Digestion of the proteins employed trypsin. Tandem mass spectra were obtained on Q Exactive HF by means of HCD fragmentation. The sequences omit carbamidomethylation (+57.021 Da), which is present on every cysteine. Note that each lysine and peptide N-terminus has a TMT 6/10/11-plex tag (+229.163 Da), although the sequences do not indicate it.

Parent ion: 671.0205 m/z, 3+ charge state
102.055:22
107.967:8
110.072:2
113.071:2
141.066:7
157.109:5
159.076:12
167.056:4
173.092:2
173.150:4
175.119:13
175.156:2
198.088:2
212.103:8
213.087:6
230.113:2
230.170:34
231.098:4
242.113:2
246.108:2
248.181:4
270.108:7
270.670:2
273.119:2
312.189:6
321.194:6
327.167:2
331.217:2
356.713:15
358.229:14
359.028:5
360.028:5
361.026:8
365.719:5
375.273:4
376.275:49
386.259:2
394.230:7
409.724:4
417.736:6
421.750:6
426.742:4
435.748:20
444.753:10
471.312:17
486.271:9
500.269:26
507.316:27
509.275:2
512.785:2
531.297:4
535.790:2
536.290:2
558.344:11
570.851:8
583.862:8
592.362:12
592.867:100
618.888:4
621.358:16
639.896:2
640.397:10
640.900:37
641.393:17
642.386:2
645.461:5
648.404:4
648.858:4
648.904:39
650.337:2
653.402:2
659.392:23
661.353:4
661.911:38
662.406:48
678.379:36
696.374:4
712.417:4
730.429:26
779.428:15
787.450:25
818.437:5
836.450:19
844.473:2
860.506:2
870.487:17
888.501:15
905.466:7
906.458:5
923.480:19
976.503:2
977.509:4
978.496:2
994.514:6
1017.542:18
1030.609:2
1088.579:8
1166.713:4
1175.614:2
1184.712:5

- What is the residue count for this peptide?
  Peptide length = 16 residues.

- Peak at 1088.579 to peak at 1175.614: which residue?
  Difference 87.035, in line with serine (S) (residue mass 87.032).

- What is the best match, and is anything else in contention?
  QISTAGTEASGTGNMK 0.99

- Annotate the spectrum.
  {"y1": 376.28, "y2": 507.32, "y3": 621.36, "y4": 678.38, "y5": 779.43, "y6": 836.45, "y7": 923.48, "y8": 994.51, "b1": 358.23, "b2": 471.31, "b3": 558.34, "b4": 659.39, "b5": 730.43, "b6": 787.45, "b7": 888.50, "b8": 1017.54, "b9": 1088.58, "b10": 1175.61, "y4-17": 661.35, "y6-18": 818.44, "y6-18(2+)": 409.72, "y7-18": 905.47, "y7-17": 906.46, "y8-18": 976.50, "b5-18": 712.42, "b7-18": 870.49, "a7": 860.51, "int(TAG-18)": 212.10, "int(TAG)": 230.11, "int(SGT)": 246.11, "int(TGN)": 273.12, "Imm-E": 102.06, "intact tag": 230.17}

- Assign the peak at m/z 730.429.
  The ion b5 accounts for m/z 730.429: the first 5 residues (QISTA), charge 1+.

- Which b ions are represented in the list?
  b1, b2, b3, b4, b5, b6, b7, b8, b9 and b10.

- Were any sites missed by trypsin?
  It has none.

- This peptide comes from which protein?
  Glycogen phosphorylase, muscle form (PYGM, P00489, Oryctolagus cuniculus), residues 666 to 681.